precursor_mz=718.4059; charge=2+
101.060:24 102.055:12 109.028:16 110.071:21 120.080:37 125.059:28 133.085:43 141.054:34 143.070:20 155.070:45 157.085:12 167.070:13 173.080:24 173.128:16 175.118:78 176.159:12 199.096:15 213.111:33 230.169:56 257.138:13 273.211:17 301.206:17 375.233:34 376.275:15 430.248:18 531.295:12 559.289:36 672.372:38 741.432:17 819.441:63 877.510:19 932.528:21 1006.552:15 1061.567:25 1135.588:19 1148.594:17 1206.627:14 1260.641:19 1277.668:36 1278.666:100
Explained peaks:
ion	m/z
Imm-E	102.055
Imm-F	120.080
y1	175.118
intact tag	230.169
a1	273.211
b1	301.206
y3	375.233
b2	430.248
a3	531.295
b3	559.289
b4	672.372
b5	819.441
y7	877.510
b6	932.528
y8	1006.552
b7	1061.567
y9	1135.588
b8	1148.594
Best candidate: (tmt)-AEELFLESIR [firm, 99%]
Formula: C62[13C]4H107N14[15N]O20 | Error: +3.6 ppm | Intensity explained: 48% | Backbone bonds with an ion: 9 of 9 | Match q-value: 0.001 | From protein: VWFA domain-containing protein (NEMVEDRAFT_v1g207953, A7S7E3) | Protein positions: 6362-6371 | Protein's organism: Nematostella vectensis

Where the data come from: Source species: Nematostella vectensis. Proteolysis was carried out with trypsin. Mass spectrometer: Q Exactive.